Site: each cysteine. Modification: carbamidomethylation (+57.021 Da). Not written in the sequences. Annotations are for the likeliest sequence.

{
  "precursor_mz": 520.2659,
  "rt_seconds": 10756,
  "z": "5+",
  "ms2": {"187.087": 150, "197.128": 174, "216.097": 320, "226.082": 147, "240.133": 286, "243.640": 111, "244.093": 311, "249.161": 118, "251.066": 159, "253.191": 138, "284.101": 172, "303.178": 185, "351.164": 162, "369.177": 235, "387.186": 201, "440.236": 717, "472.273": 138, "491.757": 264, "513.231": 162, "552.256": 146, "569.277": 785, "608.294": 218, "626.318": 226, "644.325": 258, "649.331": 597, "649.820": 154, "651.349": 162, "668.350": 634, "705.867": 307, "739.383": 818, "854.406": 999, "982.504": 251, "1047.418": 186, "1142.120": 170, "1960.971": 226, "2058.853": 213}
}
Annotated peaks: y2 (303.178), y3 (440.236), y4 (569.277), y5 (668.350), y6 (739.383), y7 (854.406), y8 (982.504), y8^2+ (491.757), y11^2+ (649.331), y12^2+ (705.867), b3 (387.186), b6 (644.325), y4-17 (552.256), b2-18 (240.133), b3-18 (369.177), b6-18 (626.318), NE-28 internal (216.097), NE-18 internal (226.082), NE internal (244.093)
First choice: EKEISGLWNELDSLKDAVEHQR selected as M+1
Match probability: 90%
PTMs: none
Formula: C112H178N32O39
Explained intensity: 73%
From protein: Kinectin (KTN1, Q86UP2)
Residues: 1005-1026
Taxon: Homo sapiens
Neutral mass: 2596.293 Da (M+1 peak)

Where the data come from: The sample was taken from Homo sapiens. Sample conditions: material: colon mucosa biopsy; clinical group: rheumatoid arthritis, gastrointestinal healthy; method: label-free LC-MS/MS, Q Exactive Plus, positive DDA. For digestion, trypsin was used. Fragmentation = HCD.